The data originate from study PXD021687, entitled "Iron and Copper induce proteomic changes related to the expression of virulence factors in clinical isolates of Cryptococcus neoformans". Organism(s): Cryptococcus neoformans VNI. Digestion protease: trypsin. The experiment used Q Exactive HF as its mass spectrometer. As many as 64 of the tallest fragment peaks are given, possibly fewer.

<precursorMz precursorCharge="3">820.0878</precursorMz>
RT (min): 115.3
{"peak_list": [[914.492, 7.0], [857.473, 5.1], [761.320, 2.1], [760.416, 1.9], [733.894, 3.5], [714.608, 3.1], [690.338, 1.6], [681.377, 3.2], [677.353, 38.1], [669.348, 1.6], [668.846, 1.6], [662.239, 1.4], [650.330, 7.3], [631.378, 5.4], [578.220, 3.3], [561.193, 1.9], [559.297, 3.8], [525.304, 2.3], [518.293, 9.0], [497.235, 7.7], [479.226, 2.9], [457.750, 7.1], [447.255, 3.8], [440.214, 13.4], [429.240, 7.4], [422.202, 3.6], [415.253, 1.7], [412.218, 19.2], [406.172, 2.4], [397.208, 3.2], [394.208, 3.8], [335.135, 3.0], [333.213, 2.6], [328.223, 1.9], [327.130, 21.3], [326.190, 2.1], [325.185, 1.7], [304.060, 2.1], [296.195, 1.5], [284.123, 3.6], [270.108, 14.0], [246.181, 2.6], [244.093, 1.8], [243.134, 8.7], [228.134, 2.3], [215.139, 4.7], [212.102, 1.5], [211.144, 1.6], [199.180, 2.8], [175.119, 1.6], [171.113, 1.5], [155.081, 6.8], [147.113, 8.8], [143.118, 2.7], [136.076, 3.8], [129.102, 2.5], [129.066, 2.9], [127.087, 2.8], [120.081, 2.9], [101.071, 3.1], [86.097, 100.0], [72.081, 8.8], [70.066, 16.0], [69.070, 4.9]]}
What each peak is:
  70.066 immonium P
  72.081 immonium V
  86.097 immonium L/I
  101.071 a2
  127.087 int(PG-CO)
  129.066 b2
  129.102 y1-H2O
  136.076 immonium Y
  143.118 int(GI-CO)
  147.113 y1
  155.081 int(PG)
  171.113 int(GI)
  211.144 int(IP)
  215.139 int(TL)
  228.134 int(GIG)
  243.134 int(EI)
  244.093 b3
  246.181 y2
  270.108 int(PGD)
  284.123 int(GPE)
  325.185 int(GIGP)
  327.130 int(PGDG)
  328.223 int(TLI)
  333.213 y3
  335.135 int(GNY)
  397.208 int(IGPE)
  415.253 int(TVTL)
  429.240 y8 2+
  440.214 int(PGDGI)
  447.255 y4
  457.750 y9 2+
  497.235 int(PGDGIG)
  518.293 y5
  561.193 b6-NH3
  578.220 b6
  631.378 y6
  662.239 b7-NH3
  668.846 y14-NH3 2+
  669.348 y14-NH3 2+ iso1
  677.353 y14 2+
  733.894 y15 2+
  760.416 y7
  857.473 y8
  914.492 y9
Proposed peptides: {"GADGNYTVTLIPGDGIGPEIANSVK": "99%"}
Modified residues: none | Formula: C107H172N28O38 | Precursor error: +1.2 ppm | Matched intensity: 83% | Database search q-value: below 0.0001 | Protein's organism: Cryptococcus neoformans